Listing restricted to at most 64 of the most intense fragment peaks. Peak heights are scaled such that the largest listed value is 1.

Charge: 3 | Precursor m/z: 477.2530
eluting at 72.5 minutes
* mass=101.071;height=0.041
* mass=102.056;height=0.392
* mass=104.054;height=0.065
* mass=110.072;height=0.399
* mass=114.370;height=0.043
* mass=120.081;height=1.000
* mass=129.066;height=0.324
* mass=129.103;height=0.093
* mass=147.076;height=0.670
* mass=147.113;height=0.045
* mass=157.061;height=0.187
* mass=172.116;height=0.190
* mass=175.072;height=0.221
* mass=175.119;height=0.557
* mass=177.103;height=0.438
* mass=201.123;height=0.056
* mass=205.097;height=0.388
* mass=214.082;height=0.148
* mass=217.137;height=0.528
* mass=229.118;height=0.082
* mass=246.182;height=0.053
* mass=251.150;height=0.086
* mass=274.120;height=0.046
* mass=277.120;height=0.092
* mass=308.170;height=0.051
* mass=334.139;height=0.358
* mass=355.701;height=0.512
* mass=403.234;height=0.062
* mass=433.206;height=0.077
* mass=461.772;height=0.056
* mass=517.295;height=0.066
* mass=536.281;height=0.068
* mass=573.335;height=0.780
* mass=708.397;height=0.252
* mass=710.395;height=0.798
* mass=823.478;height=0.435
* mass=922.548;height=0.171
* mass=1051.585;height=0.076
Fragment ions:
175.12: y1+
403.23: y3+
573.34: y5+
710.40: y6+
355.70: y6++
823.48: y7+
922.55: y8+
461.77: y8++
1051.59: y9+
175.07: b2+
517.30: y9-H2O++
157.06: b2-H2O+
214.08: b3-H2O+
147.08: a2+
177.10: internal GF-CO
201.12: internal EV-CO
205.10: internal GF
229.12: internal EV
251.15: internal IH
277.12: internal FE
308.17: internal IHG
334.14: internal GFE
433.21: internal GFEV
102.06: E immonium
110.07: H immonium
120.08: F immonium
Best hit: SSGFEVIHGLLDR
Probability correct: 0.99
Other candidates: nothing close
Elemental formula: C63H100N18O20
Calculated monoisotopic mass: 1428.7361 Da
Precursor error: +0.7 ppm
Explained intensity: 82%
Bond coverage: 8 of 12
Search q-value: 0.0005
Organism: Dreissena polymorpha
Residues the ladder does not order: G3-F4, G9-L10, L11-D12

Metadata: Species: Dreissena polymorpha. The protease here was trypsin. Analysis was carried out on Q Exactive HF.